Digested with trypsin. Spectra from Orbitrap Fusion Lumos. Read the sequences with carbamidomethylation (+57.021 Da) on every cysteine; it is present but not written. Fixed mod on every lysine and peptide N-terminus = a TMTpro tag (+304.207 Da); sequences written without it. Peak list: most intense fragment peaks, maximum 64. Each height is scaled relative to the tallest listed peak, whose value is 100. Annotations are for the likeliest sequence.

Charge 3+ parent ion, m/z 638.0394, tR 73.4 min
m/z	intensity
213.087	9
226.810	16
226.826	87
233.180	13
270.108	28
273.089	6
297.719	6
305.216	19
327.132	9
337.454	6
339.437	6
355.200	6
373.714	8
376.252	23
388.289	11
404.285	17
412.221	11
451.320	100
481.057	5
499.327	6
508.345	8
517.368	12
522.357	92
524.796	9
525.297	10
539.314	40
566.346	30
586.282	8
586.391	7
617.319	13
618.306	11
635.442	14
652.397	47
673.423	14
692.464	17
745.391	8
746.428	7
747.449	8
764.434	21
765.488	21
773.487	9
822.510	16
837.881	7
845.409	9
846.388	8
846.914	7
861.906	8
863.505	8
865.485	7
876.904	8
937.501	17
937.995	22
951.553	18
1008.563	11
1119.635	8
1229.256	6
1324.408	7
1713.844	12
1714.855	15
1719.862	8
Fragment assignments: y1 +K = 451.320, y2 +A = 522.357, y3 +I = 635.442, y4 +G = 692.464, b1 +A = 376.252, b2 +Y = 539.314, b3 +I = 652.397, b4 +L = 765.488, b5 +G = 822.510, b6 +E = 951.553, b7 +G = 1008.563, int. PD = 213.087, int. GPD = 270.108, int. GPDG = 327.132, cleaved tag = 305.216
Sequence: AYILGEGPDGIAK (confidence 0.99)
Modifications: only the fixed ones | Calculated mass: 1911.0963 Da | Precursor error: +0.1 ppm | Cleavages seen: 11 of 12 | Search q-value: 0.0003 | Order taken from the database: P8-D9